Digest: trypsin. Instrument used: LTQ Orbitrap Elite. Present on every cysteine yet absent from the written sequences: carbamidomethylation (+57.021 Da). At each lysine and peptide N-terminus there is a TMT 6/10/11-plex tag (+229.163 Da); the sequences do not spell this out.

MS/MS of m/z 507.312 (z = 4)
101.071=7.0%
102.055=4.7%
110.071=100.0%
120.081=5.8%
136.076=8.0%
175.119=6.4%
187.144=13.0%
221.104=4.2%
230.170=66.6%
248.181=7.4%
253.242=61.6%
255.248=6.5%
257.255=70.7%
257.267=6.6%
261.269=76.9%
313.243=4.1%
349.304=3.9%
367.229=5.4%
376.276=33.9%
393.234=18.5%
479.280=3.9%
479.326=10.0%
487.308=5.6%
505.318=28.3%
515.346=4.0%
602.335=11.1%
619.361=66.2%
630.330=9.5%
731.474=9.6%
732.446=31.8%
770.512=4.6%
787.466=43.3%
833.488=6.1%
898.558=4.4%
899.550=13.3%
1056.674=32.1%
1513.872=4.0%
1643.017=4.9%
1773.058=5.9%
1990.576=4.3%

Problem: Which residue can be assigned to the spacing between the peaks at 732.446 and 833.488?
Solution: The peaks are 101.042 apart, matching threonine (T) with residue mass 101.048.

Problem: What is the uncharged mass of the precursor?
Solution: 2025.219 Da, which is the difference m/z − 1.00728 multiplied by 4.

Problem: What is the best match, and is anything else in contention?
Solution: LKQVEHTLNEK (0.99)

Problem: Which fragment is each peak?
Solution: {"imm(H)": 110.071, "whole tag": 230.170, "y3": 619.361, "y1": 376.276, "b5": 1056.674, "y4": 732.446, "y2": 505.318, "y3-NH3": 602.335, "imm(Q)": 101.071, "y5": 833.488, "y2-H2O": 487.308, "imm(E)": 102.055}

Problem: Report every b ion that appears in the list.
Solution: b5.

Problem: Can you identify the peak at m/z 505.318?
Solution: m/z 505.318 is identified as y2, representing the last 2 residues (EK), charge 1+.

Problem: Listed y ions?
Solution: y1, y2, y3, y4 and y5.

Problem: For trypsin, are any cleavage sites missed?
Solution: Yes, 1; the enzyme did not cut after K2.